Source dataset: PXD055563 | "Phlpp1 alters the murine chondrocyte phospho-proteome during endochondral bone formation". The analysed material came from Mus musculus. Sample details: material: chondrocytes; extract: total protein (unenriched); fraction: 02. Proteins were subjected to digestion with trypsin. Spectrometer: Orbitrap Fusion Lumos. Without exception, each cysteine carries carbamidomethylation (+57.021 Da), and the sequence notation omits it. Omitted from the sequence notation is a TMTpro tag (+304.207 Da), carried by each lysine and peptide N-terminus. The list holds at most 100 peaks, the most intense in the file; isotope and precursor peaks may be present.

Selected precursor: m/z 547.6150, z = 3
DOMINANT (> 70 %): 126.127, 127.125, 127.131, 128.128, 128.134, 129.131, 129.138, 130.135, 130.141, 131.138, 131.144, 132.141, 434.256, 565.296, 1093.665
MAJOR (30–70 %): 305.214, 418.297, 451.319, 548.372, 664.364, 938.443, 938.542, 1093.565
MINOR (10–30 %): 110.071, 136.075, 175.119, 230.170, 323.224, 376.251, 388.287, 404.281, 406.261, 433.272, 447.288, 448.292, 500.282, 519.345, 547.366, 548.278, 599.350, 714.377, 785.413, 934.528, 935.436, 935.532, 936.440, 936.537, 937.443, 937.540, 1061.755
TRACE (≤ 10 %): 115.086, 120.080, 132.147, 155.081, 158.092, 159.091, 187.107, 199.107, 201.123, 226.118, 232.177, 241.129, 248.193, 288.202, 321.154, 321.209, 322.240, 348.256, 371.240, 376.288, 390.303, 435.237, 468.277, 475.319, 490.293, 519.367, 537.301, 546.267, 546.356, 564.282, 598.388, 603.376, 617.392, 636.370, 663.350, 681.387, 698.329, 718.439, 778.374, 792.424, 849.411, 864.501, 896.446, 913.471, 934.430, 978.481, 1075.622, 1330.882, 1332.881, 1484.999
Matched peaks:
- 126.13: reporter ion
- 127.13: reporter ion
- 127.13: reporter ion
- 128.13: reporter ion
- 128.13: reporter ion
- 129.13: reporter ion
- 129.14: reporter ion
- 130.14: reporter ion
- 130.14: reporter ion
- 131.14: reporter ion
- 131.14: reporter ion
- 132.14: reporter ion
- 132.15: reporter ion
- 158.09: y1-NH3
- 175.12: y1
- 305.21: cleaved tag
- 371.24: y3-CH4SO
- 406.26: a1
- 434.26: b1
- 435.24: y3
- 500.28: y4-CH4SO
- 537.30: a2
- 546.27: y4-H2O
- 564.28: y4
- 565.30: b2
- 599.35: y5-CH4SO
- 636.37: a3
- 663.35: y5
- 664.36: b3
- 714.38: y6-CH4SO
- 778.37: y6
- 785.41: y7-CH4SO
- 792.42: b4
- 849.41: y7
- 913.47: y8-CH4SO
- 978.48: b6
ID: EMVQADVELM[+15.9949]R
Confidence in the match: 98%
Modified residues: oxidation on M10 | Matched intensity: 63% | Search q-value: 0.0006 | Taxon: Mus musculus | Neutral mass: 1639.823 Da | Stretches of unproven order: L9-M10